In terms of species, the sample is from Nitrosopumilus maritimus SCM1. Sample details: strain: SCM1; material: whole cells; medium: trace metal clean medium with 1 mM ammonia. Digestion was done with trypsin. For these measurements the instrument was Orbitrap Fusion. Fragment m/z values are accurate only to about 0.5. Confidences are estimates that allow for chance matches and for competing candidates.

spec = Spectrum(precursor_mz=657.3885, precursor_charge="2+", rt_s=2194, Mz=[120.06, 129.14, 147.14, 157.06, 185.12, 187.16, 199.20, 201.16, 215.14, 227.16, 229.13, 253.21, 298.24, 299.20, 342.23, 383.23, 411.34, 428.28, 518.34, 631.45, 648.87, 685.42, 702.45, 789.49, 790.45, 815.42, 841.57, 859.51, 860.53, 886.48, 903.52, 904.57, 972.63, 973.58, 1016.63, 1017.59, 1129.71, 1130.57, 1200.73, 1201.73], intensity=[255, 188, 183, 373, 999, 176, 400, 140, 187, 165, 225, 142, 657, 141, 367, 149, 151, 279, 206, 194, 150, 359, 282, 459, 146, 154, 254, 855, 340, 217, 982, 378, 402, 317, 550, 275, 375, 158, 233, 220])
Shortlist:
  IDIIGTDALVGVK	good
PTMs: none; Elemental formula: C59H104N14O19; Calculated mass: 1312.7602 Da; Mass error: +1.7 ppm; Bonds covered: 5 of 12; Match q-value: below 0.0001; Protein's organism: Nitrosopumilus maritimus; Neutral mass: 1312.762 Da; Order not fixed by the main ion series: G5-V12
Fragment annotation: y1+ 147.14, y9+ 859.51, y10+ 972.63, y12+ 1200.73, b2+ 229.13, b3+ 342.23, y1-H2O+ 129.14, y9-H2O+ 841.57, a2+ 201.16, y9+ isotope 860.53, y10+ isotope 973.58, y12+ isotope 1201.73